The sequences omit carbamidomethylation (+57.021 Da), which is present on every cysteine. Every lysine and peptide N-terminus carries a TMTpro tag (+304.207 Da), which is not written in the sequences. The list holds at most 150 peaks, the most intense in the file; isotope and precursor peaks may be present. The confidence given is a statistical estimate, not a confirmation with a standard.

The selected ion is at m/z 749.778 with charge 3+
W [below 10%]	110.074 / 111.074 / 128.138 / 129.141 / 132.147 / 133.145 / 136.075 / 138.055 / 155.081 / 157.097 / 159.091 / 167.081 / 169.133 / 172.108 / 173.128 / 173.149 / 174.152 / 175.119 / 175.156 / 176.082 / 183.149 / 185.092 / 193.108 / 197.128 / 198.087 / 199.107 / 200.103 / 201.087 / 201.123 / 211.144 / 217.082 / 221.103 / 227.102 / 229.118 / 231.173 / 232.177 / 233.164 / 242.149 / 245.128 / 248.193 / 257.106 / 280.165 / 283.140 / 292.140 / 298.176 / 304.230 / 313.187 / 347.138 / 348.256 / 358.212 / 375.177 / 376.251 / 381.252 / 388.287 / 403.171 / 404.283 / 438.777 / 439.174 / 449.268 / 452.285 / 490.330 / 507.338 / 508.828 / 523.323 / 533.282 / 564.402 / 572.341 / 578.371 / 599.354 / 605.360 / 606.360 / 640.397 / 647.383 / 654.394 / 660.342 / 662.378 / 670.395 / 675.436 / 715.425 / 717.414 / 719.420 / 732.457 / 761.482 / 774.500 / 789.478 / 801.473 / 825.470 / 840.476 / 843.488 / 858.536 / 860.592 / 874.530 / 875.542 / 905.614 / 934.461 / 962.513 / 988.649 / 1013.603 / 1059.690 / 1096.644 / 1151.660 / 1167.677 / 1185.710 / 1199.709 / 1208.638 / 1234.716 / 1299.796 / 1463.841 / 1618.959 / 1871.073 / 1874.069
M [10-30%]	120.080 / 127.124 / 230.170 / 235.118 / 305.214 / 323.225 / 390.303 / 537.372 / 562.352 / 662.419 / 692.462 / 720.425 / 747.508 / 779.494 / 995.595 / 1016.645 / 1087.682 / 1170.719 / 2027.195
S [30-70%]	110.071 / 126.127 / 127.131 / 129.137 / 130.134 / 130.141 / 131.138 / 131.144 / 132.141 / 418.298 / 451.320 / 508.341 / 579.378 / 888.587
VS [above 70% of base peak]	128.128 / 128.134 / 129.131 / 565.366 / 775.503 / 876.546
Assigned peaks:
  451.320 y1 +K
  508.341 y2 +G
  579.378 y3 +A
  692.462 y4 +L
  779.494 y5 +S
  876.546 y6 +P
  438.777 y6(2+)
  1013.603 y7 +H
  418.298 b1 +L
  565.366 b2 +F
  662.419 b3 +P
  775.503 b4 +L
  888.587 b5 +I
  1016.645 b6 +Q
  1087.682 b7 +A
  1234.716 b8 +M[+15.9949]
  490.330 y2-H2O
  562.352 y3-NH3
  675.436 y4-NH3
  761.482 y5-H2O
  858.536 y6-H2O
  995.595 y7-H2O
  1096.644 y8-CH4SO
  1167.677 y9-CH4SO
  1618.959 y13-CH4SO
  1170.719 b8-CH4SO
  390.303 a1
  537.372 a2
  747.508 a4
  860.592 a5
  988.649 a6
  1059.690 a7
  157.097 int(PS-CO)
  167.081 int(PS-H2O)
  172.108 int(QA-CO)
  173.128 int(SL-CO)
  183.149 int(PL-CO)
  185.092 int(PS)
  200.103 int(QA)
  201.123 int(SL)
  211.144 int(PL)
  235.118 int(HP)
  242.149 int(IQ)
  245.128 int(FP)
  280.165 int(PSL-H2O)
  298.176 int(PSL)
  313.187 int(IQA)
  347.138 int(QAM[+15.9949])
  358.212 int(FPL)
  452.285 int(PLIQ)
  523.323 int(PLIQA)
  110.071 imm H
  120.080 imm F
  305.214 cleaved tag
  126.127 reporter
  127.124 reporter
  127.131 reporter
  128.128 reporter
  128.134 reporter
  128.138 reporter
  129.131 reporter
  129.137 reporter
  129.141 reporter
  130.134 reporter
  130.141 reporter
  131.138 reporter
  131.144 reporter
  132.141 reporter
  132.147 reporter
  133.145 reporter
  111.074 imm H isotope
Best candidate: LFPLIQAM[+15.9949]HPSLAGK
Match confidence: 0.99
Also possible: n/a
Modified residues: oxidation on M8; Molecular formula: C92[13C]14H173N21[15N]4O25S; Cleavages seen: 14 of 14; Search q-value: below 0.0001; Species: Mus musculus; Precursor neutral mass: 2246.312 Da; Residues the ladder does not order: none

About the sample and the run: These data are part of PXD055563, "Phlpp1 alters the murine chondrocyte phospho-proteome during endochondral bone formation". Taxonomy: Mus musculus. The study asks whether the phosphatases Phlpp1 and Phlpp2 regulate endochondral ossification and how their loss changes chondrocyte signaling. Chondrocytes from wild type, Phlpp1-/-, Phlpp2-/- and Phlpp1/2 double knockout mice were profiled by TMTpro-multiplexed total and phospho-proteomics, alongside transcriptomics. The sample: material: chondrocytes; extract: total protein (unenriched); fraction: 05. Digest: trypsin. Spectrometer: Orbitrap Fusion Lumos.